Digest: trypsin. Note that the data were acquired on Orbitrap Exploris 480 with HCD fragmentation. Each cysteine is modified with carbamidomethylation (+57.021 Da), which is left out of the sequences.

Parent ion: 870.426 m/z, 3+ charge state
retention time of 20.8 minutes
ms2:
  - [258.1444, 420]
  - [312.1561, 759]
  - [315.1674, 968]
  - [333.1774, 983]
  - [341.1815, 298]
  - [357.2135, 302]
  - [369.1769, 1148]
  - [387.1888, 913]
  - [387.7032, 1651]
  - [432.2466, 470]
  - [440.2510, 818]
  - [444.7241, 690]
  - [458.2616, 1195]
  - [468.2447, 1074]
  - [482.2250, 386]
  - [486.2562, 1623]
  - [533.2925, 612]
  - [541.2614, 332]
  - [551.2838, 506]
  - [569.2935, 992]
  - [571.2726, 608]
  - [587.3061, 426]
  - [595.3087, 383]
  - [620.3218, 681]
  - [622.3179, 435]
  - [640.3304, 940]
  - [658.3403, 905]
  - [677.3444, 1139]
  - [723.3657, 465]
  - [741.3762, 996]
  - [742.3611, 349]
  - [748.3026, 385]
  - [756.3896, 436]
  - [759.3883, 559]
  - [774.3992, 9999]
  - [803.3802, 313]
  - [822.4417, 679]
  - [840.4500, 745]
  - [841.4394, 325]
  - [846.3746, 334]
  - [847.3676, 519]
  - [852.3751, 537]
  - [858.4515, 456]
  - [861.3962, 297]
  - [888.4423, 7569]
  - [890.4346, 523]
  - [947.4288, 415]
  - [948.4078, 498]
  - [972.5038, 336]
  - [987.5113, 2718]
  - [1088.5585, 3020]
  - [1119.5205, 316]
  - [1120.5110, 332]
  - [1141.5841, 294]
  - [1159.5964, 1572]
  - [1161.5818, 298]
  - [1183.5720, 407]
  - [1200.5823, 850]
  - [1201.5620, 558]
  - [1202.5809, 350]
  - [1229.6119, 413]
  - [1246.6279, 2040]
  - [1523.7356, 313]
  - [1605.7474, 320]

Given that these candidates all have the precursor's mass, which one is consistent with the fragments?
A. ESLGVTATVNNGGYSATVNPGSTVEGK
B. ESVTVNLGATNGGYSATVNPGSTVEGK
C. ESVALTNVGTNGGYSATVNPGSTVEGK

Selected: A, ESLGVTATVNNGGYSATVNPGSTVEGK.

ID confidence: secure
Fragment assignments:
mz,ion
333.1774,y3+
432.2466,y4+
533.2925,y5+
620.3218,y6+
677.3444,y7+
774.3992,y8+
387.7032,y8++
888.4423,y9+
444.7241,y9++
987.5113,y10+
1088.5585,y11+
1159.5964,y12+
1246.6279,y13+
1523.7356,y16+
387.1888,b4+
486.2562,b5+
587.3061,b6+
658.3403,b7+
759.3883,b8+
858.4515,b9+
972.5038,b10+
1200.5823,b13+
315.1674,y3-H2O+
258.1444,y5-H2O++
756.3896,y8-H2O+
1141.5841,y12-H2O+
1229.6119,y13-NH3+
312.1561,b3-H2O+
369.1769,b4-H2O+
468.2447,b5-H2O+
569.2935,b6-H2O+
640.3304,b7-H2O+
741.3762,b8-H2O+
840.4500,b9-H2O+
1605.7474,b17-NH3+
458.2616,a5+
357.2135,internal SLGV
571.2726,internal PGSTVE